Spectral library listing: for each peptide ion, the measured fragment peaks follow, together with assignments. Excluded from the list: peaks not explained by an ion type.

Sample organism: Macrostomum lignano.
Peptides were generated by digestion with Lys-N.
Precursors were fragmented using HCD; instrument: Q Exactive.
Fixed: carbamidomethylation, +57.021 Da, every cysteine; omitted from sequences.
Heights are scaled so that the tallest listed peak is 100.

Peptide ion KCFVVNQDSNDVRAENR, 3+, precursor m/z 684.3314
101.072	16	imm Q
101.108	15	a_1
102.056	12	imm E
112.088	11	imm R-NH3
120.081	26	imm F
133.043	22	imm C(cam)
175.119	33	y_1
214.120	9	VN internal
219.150	12	FV-CO internal
247.144	12	FV internal
271.123	15	b_2-H2O
272.107	25	b_2-NH3
272.137	8	y_2-NH3
280.112	28	CF-CO internal
289.134	28	b_2
289.162	55	y_2
308.107	34	CF internal
372.710	100	y_6^2+
407.175	31	CFV internal
489.243	18	y_4
530.761	72	y_9^2+
535.270	13	b_4
588.270	11	y_10^2+
628.318	9	y_5-NH3
652.299	9	y_11^2+
652.805	9	y_11^2+ isotope
678.652	15	precursor-NH3^3+
700.813	10	y_12-NH3^2+
709.326	57	y_12^2+
727.388	8	y_6-NH3
744.415	22	y_6
750.348	12	y_13-NH3^2+
758.860	80	y_13^2+
799.884	8	y_14-NH3^2+
808.395	55	y_14^2+
953.431	15	y_16-NH3^2+
961.945	81	y_16^2+
1043.485	10	y_9-NH3
Confidence: 99%

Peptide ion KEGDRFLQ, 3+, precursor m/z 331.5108
101.072	10	imm Q
102.056	16	imm E
112.087	7	imm R-NH3
120.081	43	imm F
130.050	100	y_1-NH3
147.077	21	y_1
240.135	7	b_2-H2O
241.119	5	b_2-NH3
285.138	37	b_5-NH3^2+
293.651	60	b_5^2+
329.157	11	GDR internal
358.180	4	b_6-H2O^2+
358.671	6	b_6-NH3^2+
367.185	17	b_6^2+
423.728	5	b_7^2+
458.200	20	EGDR internal
476.225	8	GDRF internal
586.296	6	b_5
705.370	3	a_6
718.353	12	y_6-NH3
733.365	3	b_6
735.379	6	y_6
847.395	4	y_7-NH3
Confidence: 99%

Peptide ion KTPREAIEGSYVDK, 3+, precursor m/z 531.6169
101.108	4	a_1
102.056	11	imm E
112.088	3	imm R-NH3
129.103	100	y_1-H2O
130.087	14	y_1-NH3
136.076	32	imm Y
147.113	17	y_1
212.140	5	b_2-H2O
213.124	13	b_2-NH3
244.129	5	y_2-H2O
262.140	20	y_2
343.198	3	y_3-H2O
361.209	7	y_3
668.324	5	y_6
682.348	23	y_12^2+
732.871	9	y_13^2+
Confidence: 99%

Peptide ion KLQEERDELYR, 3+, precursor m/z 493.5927
101.072	7	imm Q
101.108	9	a_1
102.056	7	imm E
112.088	8	imm R-NH3
136.076	51	imm Y
158.093	8	y_1-NH3
175.119	36	y_1
224.176	6	b_2-H2O
225.160	5	b_2-NH3
321.157	7	y_2-NH3
338.183	8	y_2
426.223	10	y_6^2+
451.267	12	y_3
487.918	12	precursor-NH3^3+
490.744	27	y_7^2+
555.265	11	y_8^2+
580.311	12	y_4
610.290	13	y_9-H2O^2+
610.785	24	y_9-NH3^2+
619.295	60	y_9^2+
675.838	92	y_10^2+
676.336	100	y_10^2+ isotope
695.337	7	y_5
1092.495	5	y_8-NH3
Confidence: 99%